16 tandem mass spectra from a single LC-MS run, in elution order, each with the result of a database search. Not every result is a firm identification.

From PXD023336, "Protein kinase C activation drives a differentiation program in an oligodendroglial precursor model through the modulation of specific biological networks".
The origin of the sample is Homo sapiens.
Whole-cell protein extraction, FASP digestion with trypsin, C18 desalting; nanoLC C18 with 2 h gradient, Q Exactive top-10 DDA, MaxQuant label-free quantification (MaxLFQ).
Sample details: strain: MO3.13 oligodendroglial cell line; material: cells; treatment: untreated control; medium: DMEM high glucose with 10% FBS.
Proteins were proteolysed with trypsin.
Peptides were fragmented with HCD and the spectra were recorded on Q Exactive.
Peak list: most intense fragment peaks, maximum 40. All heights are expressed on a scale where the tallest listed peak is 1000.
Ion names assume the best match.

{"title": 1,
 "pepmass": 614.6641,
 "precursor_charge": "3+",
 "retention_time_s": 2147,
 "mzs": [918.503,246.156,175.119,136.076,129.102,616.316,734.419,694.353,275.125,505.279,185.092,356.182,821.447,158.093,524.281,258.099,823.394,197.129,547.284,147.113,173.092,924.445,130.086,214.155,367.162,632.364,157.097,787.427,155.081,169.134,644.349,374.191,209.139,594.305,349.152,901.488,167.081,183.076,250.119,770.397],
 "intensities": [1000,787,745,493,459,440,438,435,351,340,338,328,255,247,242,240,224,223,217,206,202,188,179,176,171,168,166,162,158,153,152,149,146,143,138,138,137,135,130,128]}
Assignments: Y immonium 136.076 | internal-TA-H2O 155.081 | internal-PS-CO 157.097 | y1-NH3 158.093 | internal-PS-H2O 167.081 | internal-TA 173.092 | y1 175.119 | internal-PS 185.092 | b2 275.125 | b3-H2O 356.182 | b3 374.191 | y4 524.281 | b11-H2O++ 594.305 | y6 734.419 | b7-NH3 770.397 | b7 787.427 | y7 821.447 | y8-NH3 901.488 | y8 918.503
Rank 1: HHVLQTAHPSPLSVYR
Est. probability: 0.99
Alternatives: none found
Elemental formula: C83H128N26O22 | Matched intensity: 52% | Bonds covered: 8 of 15 | Measured neutral mass: 1840.970 Da | Order taken from the database: L4-A7, P11-L12, S13-Y15
Probably co-isolated: EATTEFSVDAR/2 at m/z 613.29, with y2 246.156 | y5 547.284 | y6 694.353 | y7 823.394 | y8 924.445

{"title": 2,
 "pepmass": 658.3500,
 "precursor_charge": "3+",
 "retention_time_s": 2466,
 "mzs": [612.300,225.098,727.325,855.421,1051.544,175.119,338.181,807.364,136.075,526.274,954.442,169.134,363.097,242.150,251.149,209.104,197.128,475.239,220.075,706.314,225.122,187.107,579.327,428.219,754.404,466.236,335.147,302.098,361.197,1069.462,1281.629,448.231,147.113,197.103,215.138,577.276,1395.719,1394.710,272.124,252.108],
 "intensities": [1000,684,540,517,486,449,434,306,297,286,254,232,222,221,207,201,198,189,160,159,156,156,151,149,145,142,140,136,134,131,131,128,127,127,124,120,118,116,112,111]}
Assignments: internal-PV-CO 169.134 | y1 175.119 | internal-SH-CO 197.103 | internal-PV 197.128 | internal-LT 215.138 | internal-SH 225.098 | b2-NH3 225.122 | b2 242.150 | internal-HL 251.149 | internal-HN 252.108 | internal-SHL 338.181 | y2 361.197 | y6++ 428.219 | b4-H2O 448.231 | b4 466.236 | y3 475.239 | y8++ 526.274 | b5 579.327 | y4 612.300 | y5 727.325 | y12++ 754.404 | y6 855.421 | y8 1051.544 | y10 1281.629 | y11 1394.710 | y11 isotope 1395.719
Rank 1: LQSHLLTEPVKDHNWR
Est. probability: 0.99
Alternatives: none found
Elemental formula: C88H137N27O25 | Matched intensity: 74% | Bonds covered: 11 of 15 | Measured neutral mass: 1972.028 Da | Order taken from the database: L1-Q2, S3-H4, T7-E8, P9-V10
Probably co-isolated: C[Carbamidomethyl]SDFTEEIC[Carbamidomethyl]R/2 at m/z 658.77, with y2 335.147 | b3 363.097 | y4 577.276 | y5 706.314 | y6 807.364 | y8 1069.462

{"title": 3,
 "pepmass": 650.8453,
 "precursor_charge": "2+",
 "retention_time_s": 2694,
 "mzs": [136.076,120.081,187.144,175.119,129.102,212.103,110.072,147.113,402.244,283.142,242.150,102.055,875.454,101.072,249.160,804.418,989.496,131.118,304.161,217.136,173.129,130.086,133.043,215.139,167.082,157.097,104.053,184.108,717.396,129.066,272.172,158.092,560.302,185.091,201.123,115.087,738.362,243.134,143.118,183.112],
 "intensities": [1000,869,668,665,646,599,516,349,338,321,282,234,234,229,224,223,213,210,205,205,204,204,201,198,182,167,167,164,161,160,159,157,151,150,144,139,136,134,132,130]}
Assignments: y1-NH3 158.092 | y1 175.119 | a2 187.144 | b2 215.139 | y3 402.244 | y7 804.418 | y8 875.454 | y9 989.496
Rank 1: TLPNASTVDNIR
Est. probability: 0.99
Alternatives: none found
Elemental formula: C54H93N17O20 | Matched intensity: 24% | Bonds covered: 6 of 11 | Measured neutral mass: 1299.676 Da | Order taken from the database: T1-L2, S6-D9, N10-I11

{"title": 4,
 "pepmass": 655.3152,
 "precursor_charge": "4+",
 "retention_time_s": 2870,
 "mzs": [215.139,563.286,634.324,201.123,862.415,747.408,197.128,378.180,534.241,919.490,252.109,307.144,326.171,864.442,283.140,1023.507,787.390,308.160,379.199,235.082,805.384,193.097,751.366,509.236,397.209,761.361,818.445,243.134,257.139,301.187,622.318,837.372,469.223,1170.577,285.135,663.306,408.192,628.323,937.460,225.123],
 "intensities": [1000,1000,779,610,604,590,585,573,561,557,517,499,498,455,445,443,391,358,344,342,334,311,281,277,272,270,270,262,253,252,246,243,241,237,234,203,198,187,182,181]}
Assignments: y5++ 307.144 | y11++ 663.306 | y13++ 805.384
Rank 1: IAAVQFTYDQRTEFSFTDYSTK
Est. probability: 0.60
Alternatives: none found
Measured neutral mass: 2617.232 Da

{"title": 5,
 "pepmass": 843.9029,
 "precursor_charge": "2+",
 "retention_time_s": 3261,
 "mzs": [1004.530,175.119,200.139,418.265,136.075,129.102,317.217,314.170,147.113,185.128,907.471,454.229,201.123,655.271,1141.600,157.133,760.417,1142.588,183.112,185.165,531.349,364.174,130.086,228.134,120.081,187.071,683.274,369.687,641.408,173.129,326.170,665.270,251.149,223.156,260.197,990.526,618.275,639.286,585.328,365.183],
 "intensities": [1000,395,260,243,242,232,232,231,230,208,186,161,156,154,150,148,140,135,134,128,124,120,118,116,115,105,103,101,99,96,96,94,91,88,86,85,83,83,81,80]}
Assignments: F immonium 120.081 | y1 175.119 | b7-H2O 665.270 | b7 683.274 | y7 760.417 | y8 907.471 | y9 1004.530 | y10 1141.600
Rank 1: SGEGSQHPFGAMNIVR
Est. probability: 0.90
Alternatives: none found
Elemental formula: C71H111N23O23S | Matched intensity: 32% | Bonds covered: 5 of 15 | Measured neutral mass: 1685.791 Da | Order taken from the database: S1-Q6, G10-V15

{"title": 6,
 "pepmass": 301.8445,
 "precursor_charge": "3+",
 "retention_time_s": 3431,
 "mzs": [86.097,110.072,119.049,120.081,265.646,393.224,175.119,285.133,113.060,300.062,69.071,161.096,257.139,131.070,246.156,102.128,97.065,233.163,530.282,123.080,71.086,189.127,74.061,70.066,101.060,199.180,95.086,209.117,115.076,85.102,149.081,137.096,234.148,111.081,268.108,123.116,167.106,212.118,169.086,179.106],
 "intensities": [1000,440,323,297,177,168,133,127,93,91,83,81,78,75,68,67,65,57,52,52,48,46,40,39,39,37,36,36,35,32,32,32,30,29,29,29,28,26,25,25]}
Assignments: L/I immonium 86.097 | H immonium 110.072 | F immonium 120.081 | y1 175.119 | a2 199.180 | y2 246.156 | internal-FH-CO 257.139 | y4++ 265.646 | internal-FH 285.133 | y3 393.224 | y4 530.282
Rank 1: ILFHFAR
Est. probability: 0.99
Alternatives: none found
Elemental formula: C45H66N12O8 | Matched intensity: 61% | Bonds covered: 4 of 6 | Measured neutral mass: 902.512 Da | Order taken from the database: I1-F3

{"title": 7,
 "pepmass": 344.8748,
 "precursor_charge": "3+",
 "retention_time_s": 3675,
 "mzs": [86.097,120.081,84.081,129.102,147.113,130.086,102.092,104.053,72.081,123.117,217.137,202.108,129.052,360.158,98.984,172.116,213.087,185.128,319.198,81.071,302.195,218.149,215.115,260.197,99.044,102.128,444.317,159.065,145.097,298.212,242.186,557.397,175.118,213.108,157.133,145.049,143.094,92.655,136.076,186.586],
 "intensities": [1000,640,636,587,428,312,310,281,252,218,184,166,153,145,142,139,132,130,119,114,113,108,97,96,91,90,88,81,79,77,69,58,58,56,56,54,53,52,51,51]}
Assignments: K-NH3 immonium 84.081 | L/I immonium 86.097 | F immonium 120.081 | y1-H2O 129.102 | y1-NH3 130.086 | y1 147.113 | y2 218.149 | b2 242.186 | y3 319.198 | internal-PDF 360.158
Rank 1: KLPDFLTAK
Est. probability: 0.99
Alternatives: none found
Elemental formula: C49H81N11O13 | Matched intensity: 53% | Bonds covered: 4 of 8 | Measured neutral mass: 1031.603 Da | Order taken from the database: K1-L2, P3-L6

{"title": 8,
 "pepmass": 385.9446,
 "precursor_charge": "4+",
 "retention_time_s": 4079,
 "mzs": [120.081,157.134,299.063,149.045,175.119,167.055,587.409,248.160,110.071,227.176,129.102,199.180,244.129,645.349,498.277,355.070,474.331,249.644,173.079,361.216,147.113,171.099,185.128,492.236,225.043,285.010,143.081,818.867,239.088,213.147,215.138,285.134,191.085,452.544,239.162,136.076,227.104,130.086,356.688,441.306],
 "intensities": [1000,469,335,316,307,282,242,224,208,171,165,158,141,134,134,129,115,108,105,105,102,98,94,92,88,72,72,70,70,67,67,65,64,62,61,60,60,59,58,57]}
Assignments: H immonium 110.071 | F immonium 120.081 | y1 175.119 | b2-NH3 227.104 | b2 244.129 | y4++ 249.644 | y3 361.216 | y4 498.277 | y5 645.349
Rank 1: KDSVFTSMFHSVR
Est. probability: 0.90
Alternatives: none found
Elemental formula: C68H105N19O20S | Matched intensity: 35% | Bonds covered: 5 of 12 | Measured neutral mass: 1539.749 Da | Order taken from the database: K1-D2, S3-M8, S11-V12

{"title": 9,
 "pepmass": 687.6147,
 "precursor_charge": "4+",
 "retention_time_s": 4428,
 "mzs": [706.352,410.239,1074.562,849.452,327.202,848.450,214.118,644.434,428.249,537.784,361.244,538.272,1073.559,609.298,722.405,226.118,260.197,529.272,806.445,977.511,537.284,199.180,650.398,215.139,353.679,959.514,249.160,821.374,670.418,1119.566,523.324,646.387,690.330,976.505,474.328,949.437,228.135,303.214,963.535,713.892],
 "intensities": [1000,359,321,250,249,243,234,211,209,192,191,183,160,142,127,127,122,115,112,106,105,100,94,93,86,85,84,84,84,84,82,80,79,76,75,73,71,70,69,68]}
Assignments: y6++ 353.679 | y5 609.298 | y6 706.352 | b13-NH3++ 713.892 | b13++ 722.405 | b15++ 806.445 | b16-NH3++ 848.450
Rank 1: KVNVTVDYIRPASPATETVPAFSER
Est. probability: 0.60
Alternatives: none found
Measured neutral mass: 2746.430 Da

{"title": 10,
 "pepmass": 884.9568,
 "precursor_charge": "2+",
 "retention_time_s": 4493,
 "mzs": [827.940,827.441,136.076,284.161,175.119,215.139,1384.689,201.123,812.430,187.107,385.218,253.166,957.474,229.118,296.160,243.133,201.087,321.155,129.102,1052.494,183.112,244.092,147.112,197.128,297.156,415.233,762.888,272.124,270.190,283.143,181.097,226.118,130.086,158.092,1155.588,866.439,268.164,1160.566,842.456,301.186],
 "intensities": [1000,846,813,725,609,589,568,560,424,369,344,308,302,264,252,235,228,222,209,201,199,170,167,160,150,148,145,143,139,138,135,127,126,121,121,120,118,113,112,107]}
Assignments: Y immonium 136.076 | y1-NH3 158.092 | y1 175.119 | a2 201.123 | internal-PGA 226.118 | b2 229.118 | internal-IR 270.190 | internal-PGAA 297.156 | y2-NH3 321.155 | b3 385.218 | y6 812.430 | y14++ 827.441 | y14++ isotope 827.940 | b9 957.474 | b11 1155.588 | y12 1384.689
Rank 1: DIRPGAAFEPTYIYR
Est. probability: 0.90
Alternatives: none found
Elemental formula: C82H121N21O23 | Matched intensity: 56% | Bonds covered: 6 of 14 | Measured neutral mass: 1767.899 Da | Order taken from the database: P4-E9, P10-T11, Y12-Y14

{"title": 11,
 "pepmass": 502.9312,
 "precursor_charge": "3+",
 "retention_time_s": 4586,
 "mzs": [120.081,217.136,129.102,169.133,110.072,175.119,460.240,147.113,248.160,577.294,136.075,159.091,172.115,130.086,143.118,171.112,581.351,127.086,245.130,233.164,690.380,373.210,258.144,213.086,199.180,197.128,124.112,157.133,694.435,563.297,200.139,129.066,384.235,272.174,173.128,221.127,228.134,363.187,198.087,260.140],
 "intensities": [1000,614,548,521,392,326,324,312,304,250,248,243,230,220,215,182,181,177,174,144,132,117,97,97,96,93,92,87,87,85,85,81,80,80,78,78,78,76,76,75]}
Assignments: y1-H2O 129.102 | y1-NH3 130.086 | y1 147.113 | y2-H2O 200.139 | b4 460.240
Rank 1: KTETQTTGAENKAK
Est. probability: 0.60
Alternatives: none found
Measured neutral mass: 1505.772 Da

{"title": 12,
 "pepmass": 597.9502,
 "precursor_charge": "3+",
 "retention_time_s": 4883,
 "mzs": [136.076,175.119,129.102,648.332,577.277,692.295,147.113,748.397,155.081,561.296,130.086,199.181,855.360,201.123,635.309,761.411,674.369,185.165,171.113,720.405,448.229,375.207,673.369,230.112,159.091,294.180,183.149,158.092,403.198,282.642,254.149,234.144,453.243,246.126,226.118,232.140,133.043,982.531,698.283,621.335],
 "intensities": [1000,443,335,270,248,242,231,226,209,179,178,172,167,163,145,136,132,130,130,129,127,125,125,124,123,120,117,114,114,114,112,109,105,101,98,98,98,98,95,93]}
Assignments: C(cam) immonium 133.043 | Y immonium 136.076 | y1-NH3 158.092 | y1 175.119 | y3 448.229 | b4-H2O 453.243 | y4 577.277 | y5 692.295 | y6 855.360
Rank 1: QITQVYGFYDEC[Carbamidomethyl]LR
Est. probability: 0.90
Alternatives: none found
Elemental formula: C80H118N20O25S | Matched intensity: 36% | Bonds covered: 5 of 13 | Measured neutral mass: 1790.829 Da | Order taken from the database: Q1-F8, C12-L13

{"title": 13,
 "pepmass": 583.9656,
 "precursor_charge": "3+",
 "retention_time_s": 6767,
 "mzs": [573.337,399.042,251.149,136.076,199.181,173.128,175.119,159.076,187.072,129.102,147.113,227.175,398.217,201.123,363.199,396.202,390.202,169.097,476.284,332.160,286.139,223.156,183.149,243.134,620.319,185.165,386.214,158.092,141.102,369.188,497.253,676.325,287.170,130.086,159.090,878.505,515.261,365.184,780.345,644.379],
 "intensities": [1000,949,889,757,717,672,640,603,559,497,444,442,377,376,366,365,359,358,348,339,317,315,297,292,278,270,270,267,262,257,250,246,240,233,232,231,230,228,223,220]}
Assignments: y1-H2O 129.102 | y1-NH3 130.086 | y1 147.113 | y3++ 173.128 | y5++ 287.170 | a3 332.160 | y4 476.284 | y5 573.337
Rank 1: MIDEAEVLEFPMVVK
Est. probability: 0.90
Alternatives: none found
Elemental formula: C79H128N16O24S2 | Matched intensity: 23% | Bonds covered: 4 of 14 | Measured neutral mass: 1748.875 Da | Order taken from the database: M1-F10

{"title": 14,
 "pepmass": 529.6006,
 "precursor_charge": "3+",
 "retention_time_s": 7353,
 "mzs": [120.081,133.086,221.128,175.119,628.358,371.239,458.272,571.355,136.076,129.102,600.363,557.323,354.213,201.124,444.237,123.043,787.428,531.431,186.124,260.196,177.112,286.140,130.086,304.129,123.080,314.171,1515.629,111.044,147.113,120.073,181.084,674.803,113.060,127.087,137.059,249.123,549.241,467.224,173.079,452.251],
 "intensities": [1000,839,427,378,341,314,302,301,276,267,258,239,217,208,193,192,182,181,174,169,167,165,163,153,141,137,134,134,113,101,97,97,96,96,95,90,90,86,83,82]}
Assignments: F immonium 120.081 | y1 175.119 | y3++ 186.124 | a2 221.128 | b2 249.123 | y3-NH3 354.213 | y3 371.239 | y4 458.272 | y5 571.355 | y7 787.428
Rank 1: TFVSSFMSELSPVR
Est. probability: 0.90
Alternatives: none found
Elemental formula: C71H111N17O22S | Matched intensity: 39% | Bonds covered: 6 of 13 | Measured neutral mass: 1585.780 Da | Order taken from the database: T1-F2, V3-M7, S8-E9, P12-V13

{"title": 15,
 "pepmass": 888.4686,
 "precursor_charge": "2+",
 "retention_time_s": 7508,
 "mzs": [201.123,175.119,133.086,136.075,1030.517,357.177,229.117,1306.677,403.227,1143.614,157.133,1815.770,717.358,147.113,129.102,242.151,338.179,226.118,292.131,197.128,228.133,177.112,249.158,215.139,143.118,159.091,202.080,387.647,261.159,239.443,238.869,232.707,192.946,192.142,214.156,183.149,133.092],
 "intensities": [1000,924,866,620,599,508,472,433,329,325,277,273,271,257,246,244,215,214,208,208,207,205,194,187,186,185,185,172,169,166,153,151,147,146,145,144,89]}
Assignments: Y immonium 136.075 | y1 175.119 | a2 201.123 | internal-SN 202.080 | internal-LQ-CO 214.156 | internal-NL 228.133 | b2 229.117 | internal-LQ 242.151 | b3 357.177 | y3 403.227 | y9 1030.517 | y10 1143.614 | y11 1306.677
Rank 1: DLQLYLSNLANQIDR
Est. probability: 0.99
Alternatives: none found
Elemental formula: C77H126N22O26 | Matched intensity: 53% | Bonds covered: 7 of 14 | Measured neutral mass: 1774.923 Da | Order taken from the database: D1-L2, S7-Q12, I13-D14

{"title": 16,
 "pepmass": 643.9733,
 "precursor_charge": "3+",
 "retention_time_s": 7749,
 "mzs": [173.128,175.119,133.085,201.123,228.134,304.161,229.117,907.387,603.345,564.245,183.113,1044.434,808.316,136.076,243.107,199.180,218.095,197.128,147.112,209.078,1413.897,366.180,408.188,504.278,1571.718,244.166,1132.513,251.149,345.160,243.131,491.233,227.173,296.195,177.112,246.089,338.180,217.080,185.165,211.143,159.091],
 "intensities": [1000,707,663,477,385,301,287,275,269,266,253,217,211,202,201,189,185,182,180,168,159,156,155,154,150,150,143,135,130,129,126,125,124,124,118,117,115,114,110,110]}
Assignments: a2 173.128 | y1 175.119 | b2-H2O 183.113 | internal-LI-CO 199.180 | b2 201.123 | internal-NM-CO 218.095 | internal-LI 227.173 | internal-IN 228.134 | internal-LD 229.117 | internal-NM 246.089 | b3-H2O 296.195 | y2 304.161 | internal-NMV 345.160 | internal-LDH 366.180 | y4 564.245 | y6 808.316 | y7 907.387 | y8 1044.434
Rank 1: SLINMVLDHVEDMEER
Est. probability: 0.90
Alternatives: none found
Elemental formula: C80H132N22O29S2 | Matched intensity: 58% | Bonds covered: 7 of 15 | Measured neutral mass: 1928.898 Da | Order taken from the database: S1-L2, I3-D8, E11-D12, M13-E14